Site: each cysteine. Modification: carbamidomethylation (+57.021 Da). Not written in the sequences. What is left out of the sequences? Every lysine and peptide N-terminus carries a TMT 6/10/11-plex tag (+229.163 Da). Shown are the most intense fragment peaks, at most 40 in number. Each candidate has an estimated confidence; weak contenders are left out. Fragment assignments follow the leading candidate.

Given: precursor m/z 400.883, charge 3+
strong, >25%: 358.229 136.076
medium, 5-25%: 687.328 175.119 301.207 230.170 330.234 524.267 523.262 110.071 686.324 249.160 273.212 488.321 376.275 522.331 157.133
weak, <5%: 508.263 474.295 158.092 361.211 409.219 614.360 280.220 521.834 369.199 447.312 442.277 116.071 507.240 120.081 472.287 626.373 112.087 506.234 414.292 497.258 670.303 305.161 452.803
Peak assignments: 175.119 -> y1, 369.199 -> y3, 497.258 -> y4, 361.211 -> b1, 474.295 -> b2, 158.092 -> y1-NH3, 110.071 -> Imm-H, 112.087 -> Imm-R-NH3, 230.170 -> tag ion
Possible identities:
* MLTEQGHR (90%)
PTMs: only the fixed ones
Chemical formula: C47[13C]4H86N15[15N]O15S
Cleavages seen: 5 of 7
Protein's organism: Mus musculus
Precursor neutral mass: 1199.627 Da
Residues whose order the peaks leave open: T3-E4, G6-H7

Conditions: Sampled organism(s): Mus musculus. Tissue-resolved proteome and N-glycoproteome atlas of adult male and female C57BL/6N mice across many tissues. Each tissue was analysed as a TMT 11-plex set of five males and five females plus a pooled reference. Peptides were produced with trypsin as the protease. MS instrument: Orbitrap Exploris 240 | fragmentation: HCD.